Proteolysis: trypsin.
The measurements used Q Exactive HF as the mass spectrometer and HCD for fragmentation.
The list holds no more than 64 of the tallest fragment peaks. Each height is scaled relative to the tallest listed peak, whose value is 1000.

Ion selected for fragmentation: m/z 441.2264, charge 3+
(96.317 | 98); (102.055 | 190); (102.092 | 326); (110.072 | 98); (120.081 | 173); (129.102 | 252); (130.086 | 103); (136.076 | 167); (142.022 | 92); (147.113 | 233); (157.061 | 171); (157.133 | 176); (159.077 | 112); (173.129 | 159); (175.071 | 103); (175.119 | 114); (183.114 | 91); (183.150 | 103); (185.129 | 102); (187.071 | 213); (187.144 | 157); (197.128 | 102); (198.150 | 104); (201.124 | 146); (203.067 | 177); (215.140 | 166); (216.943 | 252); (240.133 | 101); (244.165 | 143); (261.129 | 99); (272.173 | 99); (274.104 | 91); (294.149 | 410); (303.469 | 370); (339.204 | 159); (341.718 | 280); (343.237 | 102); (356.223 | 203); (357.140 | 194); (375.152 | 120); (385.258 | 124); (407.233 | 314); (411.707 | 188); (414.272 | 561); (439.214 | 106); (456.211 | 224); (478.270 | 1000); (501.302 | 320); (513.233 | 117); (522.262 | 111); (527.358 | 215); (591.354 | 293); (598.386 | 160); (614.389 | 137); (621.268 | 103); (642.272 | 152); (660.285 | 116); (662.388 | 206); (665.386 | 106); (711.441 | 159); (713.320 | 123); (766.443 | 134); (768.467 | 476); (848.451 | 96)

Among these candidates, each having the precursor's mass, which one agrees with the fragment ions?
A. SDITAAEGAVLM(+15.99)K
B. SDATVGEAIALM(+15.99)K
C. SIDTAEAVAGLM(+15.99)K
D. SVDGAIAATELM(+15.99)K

B.

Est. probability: 99%
Labelled peaks: 102.055 imm(E); 129.102 y1-18; 130.086 y1-17; 147.113 y1; 175.071 a2; 203.067 b2; 274.104 b3; 294.149 y2; 343.237 y3-64; 357.140 b4-18; 375.152 b4; 407.233 y3; 414.272 y4-64; 456.211 b5-18; 478.270 y4; 513.233 b6-18; 527.358 y5-64; 591.354 y5; 642.272 b7-18; 660.285 b7; 662.388 y6; 848.451 y8